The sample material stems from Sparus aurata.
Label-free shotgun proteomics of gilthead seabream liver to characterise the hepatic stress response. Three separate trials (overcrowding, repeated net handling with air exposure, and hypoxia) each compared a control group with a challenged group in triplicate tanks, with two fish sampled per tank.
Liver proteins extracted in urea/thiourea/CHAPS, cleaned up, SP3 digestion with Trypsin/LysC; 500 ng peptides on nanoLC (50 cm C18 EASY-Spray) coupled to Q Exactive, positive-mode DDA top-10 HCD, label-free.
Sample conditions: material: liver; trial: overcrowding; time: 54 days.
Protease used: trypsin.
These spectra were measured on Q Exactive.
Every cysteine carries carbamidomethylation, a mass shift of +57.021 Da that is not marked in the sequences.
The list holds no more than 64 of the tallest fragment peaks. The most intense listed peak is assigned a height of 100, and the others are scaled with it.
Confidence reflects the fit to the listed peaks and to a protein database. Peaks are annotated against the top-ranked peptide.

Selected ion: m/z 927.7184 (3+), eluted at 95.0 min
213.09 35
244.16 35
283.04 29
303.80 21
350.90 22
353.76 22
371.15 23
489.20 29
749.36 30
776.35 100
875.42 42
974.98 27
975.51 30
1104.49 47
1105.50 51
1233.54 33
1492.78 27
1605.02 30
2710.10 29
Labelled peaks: 776.35 -> y6, 875.42 -> y7, 1104.49 -> y9, 1233.54 -> y10, 489.20 -> int PDFE, 1105.50 -> y9 13C
Candidate: VAAEGDDWETDPDFENDVSEQEQR
Confidence: 60%
Not ruled out: something else (prob. 40%)